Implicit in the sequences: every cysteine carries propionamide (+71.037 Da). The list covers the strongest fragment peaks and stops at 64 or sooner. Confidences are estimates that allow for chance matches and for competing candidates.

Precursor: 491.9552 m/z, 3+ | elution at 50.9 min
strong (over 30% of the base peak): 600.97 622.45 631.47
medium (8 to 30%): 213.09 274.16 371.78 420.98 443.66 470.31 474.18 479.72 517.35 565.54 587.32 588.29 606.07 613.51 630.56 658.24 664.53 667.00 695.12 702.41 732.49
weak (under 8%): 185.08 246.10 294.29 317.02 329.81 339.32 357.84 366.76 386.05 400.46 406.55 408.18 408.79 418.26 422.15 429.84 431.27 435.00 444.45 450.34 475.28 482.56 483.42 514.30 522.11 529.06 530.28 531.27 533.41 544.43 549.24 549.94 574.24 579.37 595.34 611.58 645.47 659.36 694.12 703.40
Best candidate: VLLSSIEGSAVTAVK
Est. probability: 99%
Alternatives: none close
Bond coverage: 8 of 14
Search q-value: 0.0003
Measured neutral mass: 1472.844 Da
Ion assignments: {"y13-H2O^2": 622.45, "y13^2": 631.47, "b10-H2O^2": 470.31, "y5": 517.35, "y8": 732.49, "b14^2": 664.53, "b9^2": 443.66, "b2": 213.09, "b7^2": 371.78, "b13-H2O^2": 606.07, "b6": 613.51, "y2": 246.10, "y4": 418.26}

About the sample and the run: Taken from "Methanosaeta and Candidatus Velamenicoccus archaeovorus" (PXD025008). The sample: run type: fraction series; organism: Methanosaeta and Candidatus Velamenicoccus archaeovorus (enrichment culture); material: cells; medium: methanogenic medium with limonene as carbon source; extract: 10 000 S pellet (10kS cells); fraction: gel slice 10. Protein digestion was performed with trypsin. Instrument = LTQ Orbitrap Velos; fragmentation = CID. Fragment m/z values are accurate only to about 0.5.